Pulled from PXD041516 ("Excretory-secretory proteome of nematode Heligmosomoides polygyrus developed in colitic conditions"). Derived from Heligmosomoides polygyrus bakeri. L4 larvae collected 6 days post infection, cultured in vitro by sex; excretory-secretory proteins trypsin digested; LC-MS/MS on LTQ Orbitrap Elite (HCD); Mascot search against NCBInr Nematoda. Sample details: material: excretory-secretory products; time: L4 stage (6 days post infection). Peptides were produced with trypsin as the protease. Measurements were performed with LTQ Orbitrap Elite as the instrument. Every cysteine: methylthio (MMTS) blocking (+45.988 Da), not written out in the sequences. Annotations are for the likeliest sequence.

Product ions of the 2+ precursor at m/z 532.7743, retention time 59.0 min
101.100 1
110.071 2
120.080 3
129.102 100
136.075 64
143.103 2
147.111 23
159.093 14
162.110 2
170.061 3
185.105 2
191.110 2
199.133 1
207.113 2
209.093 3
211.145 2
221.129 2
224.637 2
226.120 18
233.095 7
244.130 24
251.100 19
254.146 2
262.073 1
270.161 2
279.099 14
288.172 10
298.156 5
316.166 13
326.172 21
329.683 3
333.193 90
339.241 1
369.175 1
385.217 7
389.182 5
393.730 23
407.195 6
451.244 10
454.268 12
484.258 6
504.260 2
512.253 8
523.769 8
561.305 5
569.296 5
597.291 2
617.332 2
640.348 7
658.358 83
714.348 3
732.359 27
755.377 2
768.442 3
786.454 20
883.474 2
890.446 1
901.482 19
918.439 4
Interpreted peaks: 147.111 y1+, 333.193 y2+, 561.305 y4+, 658.358 y5+, 329.683 y5++, 786.454 y6+, 393.730 y6++, 901.482 y7+, 451.244 y7++, 279.099 b2+, 407.195 b3+, 617.332 b5+, 732.359 b6+, 918.439 b7+, 129.102 y1-H2O+, 316.166 y2-NH3+, 640.348 y5-H2O+, 768.442 y6-H2O+, 385.217 y6-NH3++, 883.474 y7-H2O+, 389.182 b3-H2O+, 714.348 b6-H2O+, 890.446 a7+, 523.769 prec-H2O++, 211.145 PL internal, 244.130 DK internal, 326.172 PLD internal, 339.241 KPL internal, 454.268 DKPL internal, 512.253 PLDW internal, 136.075 imm(Y), 159.093 imm(W)
Sequence: YDKPLDWK
Posterior probability: 99%
Mass error: +0.2 ppm
Matched intensity: 85%
Bonds covered: 7 of 7
From protein: Mesencephalic astrocyte-derived neurotrophic factor homolog (HPBE_LOCUS9231, A0A183FNV3)
Protein's organism: Heligmosomoides polygyrus
Measured neutral mass: 1063.534 Da
Order taken from the database: none